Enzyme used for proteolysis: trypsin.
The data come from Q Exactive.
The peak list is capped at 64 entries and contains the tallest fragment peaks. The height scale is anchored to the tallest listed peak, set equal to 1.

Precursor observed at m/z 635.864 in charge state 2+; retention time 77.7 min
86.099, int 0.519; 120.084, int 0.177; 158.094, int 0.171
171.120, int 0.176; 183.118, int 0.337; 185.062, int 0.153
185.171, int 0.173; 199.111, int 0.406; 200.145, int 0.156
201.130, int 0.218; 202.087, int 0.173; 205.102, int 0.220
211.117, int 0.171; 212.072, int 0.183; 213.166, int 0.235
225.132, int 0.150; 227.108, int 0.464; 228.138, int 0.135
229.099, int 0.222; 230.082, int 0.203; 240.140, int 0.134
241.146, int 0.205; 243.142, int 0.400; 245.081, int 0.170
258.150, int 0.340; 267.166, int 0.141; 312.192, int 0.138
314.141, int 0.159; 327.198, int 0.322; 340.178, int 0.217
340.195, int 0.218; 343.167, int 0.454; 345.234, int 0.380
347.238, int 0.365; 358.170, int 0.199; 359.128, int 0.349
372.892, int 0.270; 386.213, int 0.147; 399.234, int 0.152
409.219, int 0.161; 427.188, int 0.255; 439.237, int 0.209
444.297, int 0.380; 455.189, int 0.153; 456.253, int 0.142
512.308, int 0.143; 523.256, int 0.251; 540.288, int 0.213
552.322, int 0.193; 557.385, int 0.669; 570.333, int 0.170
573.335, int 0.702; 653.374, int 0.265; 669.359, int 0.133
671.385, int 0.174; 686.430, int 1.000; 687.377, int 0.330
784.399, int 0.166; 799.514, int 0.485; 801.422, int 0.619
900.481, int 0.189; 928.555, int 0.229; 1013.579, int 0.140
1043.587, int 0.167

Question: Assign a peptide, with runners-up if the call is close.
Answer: INDEIEIVGIR
Estimated probability: 99%

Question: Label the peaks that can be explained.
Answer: 345.23 y3, 444.30 y4, 557.39 y5, 686.43 y6, 799.51 y7, 928.56 y8, 1043.59 y9, 228.14 b2, 343.17 b3, 158.09 y1-NH3, 455.19 b4-NH3, 200.15 a2, 358.17 int(DEI), 359.13 int(NDE), 399.23 int(EIVG), 86.10 imm. L/I

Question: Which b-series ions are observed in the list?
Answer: b2 and b3.

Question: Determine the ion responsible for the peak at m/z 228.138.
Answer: m/z 228.138 is identified as b2, representing the first 2 residues (IN), charge 1+.

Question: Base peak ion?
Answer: The ion observed at m/z 686.430 is y6. It represents the last 6 residues (EIVGIR), charge 1+.